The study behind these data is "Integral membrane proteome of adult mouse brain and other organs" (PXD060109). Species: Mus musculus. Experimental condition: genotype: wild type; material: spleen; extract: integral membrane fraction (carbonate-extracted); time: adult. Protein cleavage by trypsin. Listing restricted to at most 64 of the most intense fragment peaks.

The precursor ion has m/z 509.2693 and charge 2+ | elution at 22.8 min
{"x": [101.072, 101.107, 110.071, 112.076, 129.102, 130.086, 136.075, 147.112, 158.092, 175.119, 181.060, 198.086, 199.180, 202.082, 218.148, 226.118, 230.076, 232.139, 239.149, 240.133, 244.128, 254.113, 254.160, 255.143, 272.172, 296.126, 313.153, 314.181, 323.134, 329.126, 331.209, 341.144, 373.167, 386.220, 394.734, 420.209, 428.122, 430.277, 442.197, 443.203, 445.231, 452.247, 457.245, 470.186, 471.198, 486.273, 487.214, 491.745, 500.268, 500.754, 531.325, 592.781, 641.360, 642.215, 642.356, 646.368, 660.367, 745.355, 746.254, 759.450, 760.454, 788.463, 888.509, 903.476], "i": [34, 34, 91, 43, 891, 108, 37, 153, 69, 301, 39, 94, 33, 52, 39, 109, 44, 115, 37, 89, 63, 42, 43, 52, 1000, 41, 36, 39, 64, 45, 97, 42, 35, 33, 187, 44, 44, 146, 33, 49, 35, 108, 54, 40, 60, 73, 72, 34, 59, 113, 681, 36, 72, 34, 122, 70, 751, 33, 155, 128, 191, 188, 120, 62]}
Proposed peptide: NDKETVVGR, confident
Modifications: none | Elemental formula: C41H72N14O16 | Calculated mass: 1016.5251 Da | Error: -1.0 ppm | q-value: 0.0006 | Protein match: Cation-dependent mannose-6-phosphate receptor (M6pr, P24668) | Residues: 98-106 | Protein's organism: Mus musculus | Neutral mass: 1016.524 Da | Termini: one end was not made by the enzyme | Order not fixed by the main ion series: none
Marked peaks: 101.11 -> immonium K; 158.09 -> y1-NH3; 175.12 -> y1; 202.08 -> a2; 230.08 -> b2; 232.14 -> y2; 244.13 -> DK internal; 314.18 -> y3-NH3; 331.21 -> y3; 341.14 -> b3-NH3; 386.22 -> y7-NH3²⁺; 394.73 -> y7²⁺; 430.28 -> y4; 452.25 -> y8²⁺; 470.19 -> b4-NH3; 487.21 -> b4; 500.27 -> precursor-H2O²⁺; 500.75 -> precursor-NH3²⁺; 531.33 -> y5; 642.36 -> y6-H2O; 660.37 -> y6; 788.46 -> y7